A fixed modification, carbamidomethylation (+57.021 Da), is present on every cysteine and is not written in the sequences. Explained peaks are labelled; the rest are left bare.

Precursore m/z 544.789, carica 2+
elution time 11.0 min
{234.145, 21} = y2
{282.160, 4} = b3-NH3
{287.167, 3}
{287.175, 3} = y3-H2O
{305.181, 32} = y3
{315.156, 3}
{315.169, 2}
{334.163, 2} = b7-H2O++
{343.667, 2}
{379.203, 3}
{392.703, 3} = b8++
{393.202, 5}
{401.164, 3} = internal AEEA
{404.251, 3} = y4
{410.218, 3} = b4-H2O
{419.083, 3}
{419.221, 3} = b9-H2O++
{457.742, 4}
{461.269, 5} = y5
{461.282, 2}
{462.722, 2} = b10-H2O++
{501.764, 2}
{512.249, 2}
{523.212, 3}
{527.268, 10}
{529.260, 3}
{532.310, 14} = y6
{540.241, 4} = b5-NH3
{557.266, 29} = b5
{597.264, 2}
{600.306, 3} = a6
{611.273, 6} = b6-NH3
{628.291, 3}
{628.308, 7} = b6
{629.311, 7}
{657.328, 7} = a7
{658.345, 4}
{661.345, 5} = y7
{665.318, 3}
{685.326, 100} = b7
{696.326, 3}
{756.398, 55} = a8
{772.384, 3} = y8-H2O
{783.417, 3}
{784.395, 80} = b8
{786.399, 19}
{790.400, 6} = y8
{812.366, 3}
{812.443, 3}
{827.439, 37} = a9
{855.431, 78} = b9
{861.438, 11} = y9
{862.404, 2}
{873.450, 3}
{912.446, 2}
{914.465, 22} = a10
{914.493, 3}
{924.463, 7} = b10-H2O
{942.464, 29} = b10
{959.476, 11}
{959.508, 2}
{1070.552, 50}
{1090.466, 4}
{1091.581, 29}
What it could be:
1) ARAEEAGVASK [0.99]
Modified residues: none | Chemical formula: C44H77N15O17 | Theoretical neutral mass: 1087.5622 Da | Cleavages seen: 9 of 10 | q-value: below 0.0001 | Protein: Ribonuclease D (rnd, A0A0H3CAA2) | Species: Caulobacter vibrioides | Precursor neutral mass: 1087.563 Da | Stretches of unproven order: A1-R2

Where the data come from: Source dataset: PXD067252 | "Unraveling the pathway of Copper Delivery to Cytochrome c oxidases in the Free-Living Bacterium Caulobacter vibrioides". This one is from Caulobacter vibrioides NA1000. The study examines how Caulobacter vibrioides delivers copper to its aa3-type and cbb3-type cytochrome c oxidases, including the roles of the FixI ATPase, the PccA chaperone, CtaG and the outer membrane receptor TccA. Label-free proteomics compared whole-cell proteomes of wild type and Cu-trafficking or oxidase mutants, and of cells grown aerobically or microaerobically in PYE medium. The sample: strain: NA1000; material: whole cells. Peptides were produced with trypsin as the protease. These spectra were measured on timsTOF Pro.